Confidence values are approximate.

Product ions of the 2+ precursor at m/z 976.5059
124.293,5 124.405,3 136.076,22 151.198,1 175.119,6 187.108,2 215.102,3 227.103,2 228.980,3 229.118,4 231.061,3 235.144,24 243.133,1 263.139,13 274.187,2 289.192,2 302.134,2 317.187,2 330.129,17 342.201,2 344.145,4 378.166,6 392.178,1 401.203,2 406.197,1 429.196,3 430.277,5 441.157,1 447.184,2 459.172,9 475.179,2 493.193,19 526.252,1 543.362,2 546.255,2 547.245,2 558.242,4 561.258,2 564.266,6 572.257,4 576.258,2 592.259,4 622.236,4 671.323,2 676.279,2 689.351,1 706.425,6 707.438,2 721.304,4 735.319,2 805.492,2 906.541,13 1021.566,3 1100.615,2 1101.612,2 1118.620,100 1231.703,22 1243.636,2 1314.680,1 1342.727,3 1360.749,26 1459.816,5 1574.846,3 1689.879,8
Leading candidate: YIDDVDLPN[Deamidated]TVYLGVVR [good, 95%]
Error: +1.7 ppm
Matched intensity: 63%
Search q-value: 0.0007
Fragment assignments: {"1118.620": "y10", "235.144": "internal VY-CO", "1231.703": "y11", "136.076": "imm Y", "330.129": "internal DDV", "906.541": "y8", "263.139": "internal VY", "706.425": "y6", "175.119": "y1", "430.277": "y4", "721.304": "b6", "344.145": "internal IDD", "229.118": "internal ID", "1021.566": "y9", "231.061": "internal DD", "215.102": "internal DV", "543.362": "y5", "1101.612": "y10-H2O 13C", "805.492": "y7", "187.108": "internal DV-CO", "1100.615": "y10-H2O", "274.187": "y2", "392.178": "b3", "689.351": "internal PN[Deamidated]TVYL"}

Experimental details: The sample: organism: Metallosphaera javensis; material: whole cells; treatment: none (host monoculture). The digestion used trypsin. Instrument and fragmentation method: Orbitrap Exploris 480, HCD.